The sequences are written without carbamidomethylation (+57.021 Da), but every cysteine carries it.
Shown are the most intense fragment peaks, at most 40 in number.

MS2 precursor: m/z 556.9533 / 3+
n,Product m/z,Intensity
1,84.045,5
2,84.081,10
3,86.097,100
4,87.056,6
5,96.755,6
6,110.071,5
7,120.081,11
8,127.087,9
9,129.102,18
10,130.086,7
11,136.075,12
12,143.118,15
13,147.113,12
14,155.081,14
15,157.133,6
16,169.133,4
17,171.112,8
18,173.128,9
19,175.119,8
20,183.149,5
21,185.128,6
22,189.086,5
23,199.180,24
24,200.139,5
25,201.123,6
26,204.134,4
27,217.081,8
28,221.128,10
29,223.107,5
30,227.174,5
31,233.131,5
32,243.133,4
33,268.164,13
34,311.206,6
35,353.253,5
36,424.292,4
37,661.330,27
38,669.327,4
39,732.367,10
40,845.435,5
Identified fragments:
| m/z | ion |
|---|---|
| 147.113 | y1 +K |
| 204.134 | y2 +G |
| 669.327 | y6 |
| 227.174 | b2 +LL |
| 129.102 | y1-H2O |
| 130.086 | y1-NH3 |
| 199.180 | a2 |
| 84.045 | E-H2O immonium |
| 84.081 | K-NH3 immonium |
| 86.097 | L/I immonium |
| 110.071 | H immonium |
Top hit: LLSESLDELHQEAGK (90%)
Formula: C71H117N19O27 | Matched intensity: 45% | Bond coverage: 4 of 14 | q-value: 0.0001 | Source protein: Eukaryotic translation initiation factor 3 subunit H (TRIADDRAFT_37963, B3S1H3) | Protein positions: 220-234 | Precursor neutral mass: 1667.838 Da | Order not fixed by the main ion series: S3-L9, H10-A13

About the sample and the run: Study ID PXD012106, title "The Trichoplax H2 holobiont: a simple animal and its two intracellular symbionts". Species: Trichoplax sp. H2. Recorded for this sample: material: whole animals. Digestion was done with trypsin. The spectra come from Q Exactive, and fragmentation was by HCD.